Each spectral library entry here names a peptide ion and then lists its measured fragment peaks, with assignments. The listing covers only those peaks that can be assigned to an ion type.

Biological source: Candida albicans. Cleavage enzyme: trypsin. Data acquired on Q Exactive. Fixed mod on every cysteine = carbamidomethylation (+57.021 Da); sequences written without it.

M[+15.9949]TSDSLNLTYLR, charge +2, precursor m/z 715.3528
1181.618  1000 (y(10));
1094.581  645 (y(9));
779.442  599 (y(6));
979.561  508 (y(8));
552.315  475 (y(4));
249.091  339 (b(2));
892.520  280 (y(7));
451.268  254 (y(3));
665.401  235 (y(5));
175.119  228 (y(1));
221.096  216 (a(2));
136.076  138 (immonium Y);
185.092  123 (b(2)-CH4SO);
215.140  115 (internal LT);
231.080  90 (b(2)-H2O);
1282.653  88 (y(11));
187.144  74 (internal LT-CO);
288.202  72 (y(2))
Match confidence: 99%